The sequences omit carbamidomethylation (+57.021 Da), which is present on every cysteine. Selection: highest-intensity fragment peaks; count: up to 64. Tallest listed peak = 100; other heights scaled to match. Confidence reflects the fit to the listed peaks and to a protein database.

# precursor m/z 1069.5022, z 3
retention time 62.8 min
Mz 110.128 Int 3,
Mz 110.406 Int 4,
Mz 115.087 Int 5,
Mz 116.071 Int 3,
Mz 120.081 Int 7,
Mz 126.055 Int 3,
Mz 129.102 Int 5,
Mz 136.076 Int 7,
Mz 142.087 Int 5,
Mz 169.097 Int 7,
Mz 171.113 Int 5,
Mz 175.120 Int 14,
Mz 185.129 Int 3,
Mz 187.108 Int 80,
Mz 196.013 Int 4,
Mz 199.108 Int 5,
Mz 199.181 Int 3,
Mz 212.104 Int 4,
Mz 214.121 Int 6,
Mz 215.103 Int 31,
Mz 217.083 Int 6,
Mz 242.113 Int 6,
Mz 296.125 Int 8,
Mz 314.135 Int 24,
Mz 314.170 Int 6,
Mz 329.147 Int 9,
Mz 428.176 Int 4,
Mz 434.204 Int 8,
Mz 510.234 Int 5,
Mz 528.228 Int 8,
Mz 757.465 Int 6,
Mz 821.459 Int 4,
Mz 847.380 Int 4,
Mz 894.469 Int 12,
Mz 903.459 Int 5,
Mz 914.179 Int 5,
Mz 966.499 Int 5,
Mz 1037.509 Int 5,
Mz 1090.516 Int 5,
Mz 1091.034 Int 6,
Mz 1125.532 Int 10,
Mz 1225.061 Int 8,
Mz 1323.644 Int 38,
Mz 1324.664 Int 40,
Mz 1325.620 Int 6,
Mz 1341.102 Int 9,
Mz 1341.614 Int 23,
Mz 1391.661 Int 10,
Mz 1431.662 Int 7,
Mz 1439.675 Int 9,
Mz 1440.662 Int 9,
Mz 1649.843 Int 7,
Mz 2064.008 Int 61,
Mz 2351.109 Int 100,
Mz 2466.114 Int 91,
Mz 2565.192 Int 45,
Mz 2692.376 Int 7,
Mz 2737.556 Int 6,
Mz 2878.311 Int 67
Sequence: DVNPTDVDTADMQRPLDGTEAASTAAIFER (confidence 90%)
Chemical formula: C133H212N38O52S; Monoisotopic mass: 3205.4834 Da; Mass error: +0.4 ppm; Explained intensity: 71%; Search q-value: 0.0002; Protein: DUF4349 domain-containing protein (HMPREF9195_01800, A0AA87TED5); Location: 53-82; Stretches of unproven order: D1-V2, P4-D6, A10-D11, M12-D17, G18-A22, S23-E29
Fragment matches: 175.12 is y1, 894.47 is y8, 1323.64 is y13, 2064.01 is y19, 1125.53 is y21^2+, 2351.11 is y22, 2466.11 is y23, 2565.19 is y24, 2878.31 is y27, 1439.68 is y27^2+, 215.10 is b2, 329.15 is b3, 434.20 is y3-17, 1225.06 is y23-17^2+, 187.11 is a2, 171.11 is internal PT-28, 199.11 is internal PT, 314.14 is internal PTD, 428.18 is internal NPTD, 528.23 is internal PTDVD, 120.08 is immonium F

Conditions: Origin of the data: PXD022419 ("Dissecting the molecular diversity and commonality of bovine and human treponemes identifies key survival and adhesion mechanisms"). Conditions of this sample: material: cell pellet. Digested with trypsin. The mass spectrometer was Q Exactive.